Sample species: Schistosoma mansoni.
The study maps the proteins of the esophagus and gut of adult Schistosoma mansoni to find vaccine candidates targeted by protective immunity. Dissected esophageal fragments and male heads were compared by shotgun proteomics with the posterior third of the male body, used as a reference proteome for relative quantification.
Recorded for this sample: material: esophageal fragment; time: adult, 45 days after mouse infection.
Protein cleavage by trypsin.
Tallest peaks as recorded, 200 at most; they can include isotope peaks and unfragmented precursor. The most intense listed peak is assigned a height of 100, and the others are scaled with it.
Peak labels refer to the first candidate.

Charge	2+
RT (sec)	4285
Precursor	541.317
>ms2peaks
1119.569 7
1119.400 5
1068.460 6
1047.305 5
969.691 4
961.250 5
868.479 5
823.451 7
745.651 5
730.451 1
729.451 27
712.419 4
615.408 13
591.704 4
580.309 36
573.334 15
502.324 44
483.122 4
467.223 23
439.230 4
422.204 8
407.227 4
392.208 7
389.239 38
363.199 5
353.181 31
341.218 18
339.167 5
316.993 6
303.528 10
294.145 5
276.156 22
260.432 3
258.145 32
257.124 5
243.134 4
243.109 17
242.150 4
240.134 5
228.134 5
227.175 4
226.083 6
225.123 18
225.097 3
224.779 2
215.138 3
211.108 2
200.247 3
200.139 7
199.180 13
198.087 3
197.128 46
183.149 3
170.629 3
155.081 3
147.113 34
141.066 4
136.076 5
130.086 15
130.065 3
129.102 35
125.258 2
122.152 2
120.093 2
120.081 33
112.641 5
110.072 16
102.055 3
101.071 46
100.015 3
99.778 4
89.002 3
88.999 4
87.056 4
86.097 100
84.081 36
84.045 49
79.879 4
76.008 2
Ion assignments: {"147.113": "y1 +K", "276.156": "y2 +E", "389.239": "y3 +L", "502.324": "y4 +L", "615.408": "y5 +L", "729.451": "y6 +N", "225.123": "b2 +(-17.03)-QL", "353.181": "b3 +Q", "467.223": "b4 +N", "580.309": "b5 +L", "129.102": "y1-H2O", "130.086": "y1-NH3", "258.145": "y2-H2O", "712.419": "y6-NH3", "84.045": "a1", "197.128": "a2", "439.230": "a4", "199.180": "LL-CO internal", "200.139": "NL-CO internal", "215.138": "LE-CO internal", "227.175": "LL internal", "228.134": "NL internal", "242.150": "LQ internal", "243.109": "QN internal", "243.134": "LE internal", "341.218": "NLL internal", "84.081": "imm. K-NH3", "86.097": "imm. L/I", "87.056": "imm. N", "101.071": "imm. Q", "102.055": "imm. E", "730.451": "y6+i"}
Leading candidate: (-17.03)-QLQNLLLEK (confident, 99%)
Molecular formula: C49H84N12O15
Calculated monoisotopic mass: 1080.6179 Da
Share of listed intensity explained: 74%